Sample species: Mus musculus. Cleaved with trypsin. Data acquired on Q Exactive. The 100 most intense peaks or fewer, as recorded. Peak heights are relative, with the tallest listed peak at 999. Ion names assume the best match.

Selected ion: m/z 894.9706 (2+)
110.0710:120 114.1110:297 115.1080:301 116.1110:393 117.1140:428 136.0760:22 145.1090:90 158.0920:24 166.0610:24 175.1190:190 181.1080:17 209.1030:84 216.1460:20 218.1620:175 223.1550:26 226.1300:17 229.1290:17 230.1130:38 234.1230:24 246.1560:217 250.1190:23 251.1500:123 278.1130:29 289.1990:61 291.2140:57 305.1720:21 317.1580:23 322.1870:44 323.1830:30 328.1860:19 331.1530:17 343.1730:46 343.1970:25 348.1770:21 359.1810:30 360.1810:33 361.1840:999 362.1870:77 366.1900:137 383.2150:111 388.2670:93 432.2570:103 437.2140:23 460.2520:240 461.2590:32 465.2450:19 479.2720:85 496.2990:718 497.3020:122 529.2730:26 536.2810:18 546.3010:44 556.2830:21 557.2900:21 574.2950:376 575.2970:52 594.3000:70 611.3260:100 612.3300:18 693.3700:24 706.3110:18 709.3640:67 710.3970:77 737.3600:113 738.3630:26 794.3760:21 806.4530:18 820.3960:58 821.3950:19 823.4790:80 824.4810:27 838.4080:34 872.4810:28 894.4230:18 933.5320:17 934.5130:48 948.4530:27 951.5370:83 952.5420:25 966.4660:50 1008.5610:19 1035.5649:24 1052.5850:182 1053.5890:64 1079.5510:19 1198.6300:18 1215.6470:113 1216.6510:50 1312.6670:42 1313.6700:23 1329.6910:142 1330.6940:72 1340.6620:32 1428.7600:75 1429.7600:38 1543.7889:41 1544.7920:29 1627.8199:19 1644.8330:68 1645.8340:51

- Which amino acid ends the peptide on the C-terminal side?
  Residue: arginine (R).

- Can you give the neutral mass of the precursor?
  From (m/z − 1.00728) × 2 we get 1787.927 Da.

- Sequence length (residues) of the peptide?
  The peptide has 14 residues.

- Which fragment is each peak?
    361.1840 b2
  496.2990 y4
  117.1140 tag reporter
  116.1110 tag reporter
  574.2950 b4
  115.1080 tag reporter
  114.1110 tag reporter
  460.2520 b3
  246.1560 b1
  175.1190 y1
  1052.5850 y9
  218.1620 a1
  1329.6910 y11
  366.1900 y3-NH3
  251.1500 int. LH
  497.3020 y4 isotope
  110.0710 immonium H
  1215.6470 y10
  737.3600 b5
  383.2150 y3
  432.2570 a3
  611.3260 y5
  145.1090 whole tag
  479.2720 y4-NH3
  209.1030 int. HA
  951.5370 y8
  823.4790 y7
  362.1870 b2 isotope
  710.3970 y6
  1428.7600 y12
  1330.6940 y11 isotope
  594.3000 y5-NH3
  709.3640 a5
  1053.5890 y9 isotope
  820.3960 b6-H2O
  575.2970 b4 isotope
  1216.6510 y10 isotope
  966.4660 b7
  934.5130 y8-NH3
  343.1730 b2-H2O
  546.3010 a4
  322.1870 int. LHA
  1312.6670 y11-NH3
  1543.7889 b12
  1429.7600 y12 isotope
  230.1130 int. TQ
  838.4080 b6
  461.2590 b3 isotope
  278.1130 int. NY
  1544.7920 b12 isotope
  824.4810 y7 isotope
  948.4530 b7-H2O
  738.3630 b5 isotope
  223.1550 int. LH-CO
  343.1970 int. TQL
  952.5420 y8 isotope
  158.0920 y1-NH3
  1035.5649 y9-NH3
  693.3700 y6-NH3
  1313.6700 y11-NH3 isotope
  250.1190 int. NY-CO
  437.2140 int. DLHA
  136.0760 immonium Y
  556.2830 b4-H2O
  465.2450 int. VDLH
  1079.5510 b8
  821.3950 b6-H2O isotope
  328.1860 int. LVD
  1198.6300 y10-NH3
  612.3300 y5 isotope
  806.4530 y7-NH3
  181.1080 int. HA-CO
  933.5320 y8-H2O
  229.1290 y2-NH3

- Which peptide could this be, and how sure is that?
  [+144.1021]-TDVNYTQLVDLHAR [99%]

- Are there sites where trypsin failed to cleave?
  There are none.

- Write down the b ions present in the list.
  b1, b2, b3, b4, b5, b6, b7, b8 and b12.

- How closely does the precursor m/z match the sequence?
  Taking 894.9717 as the calculated m/z, the error equals -1.2 ppm.

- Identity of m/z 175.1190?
  The ion at m/z 175.1190 is y1, corresponding to the last residue (R), charge 1+.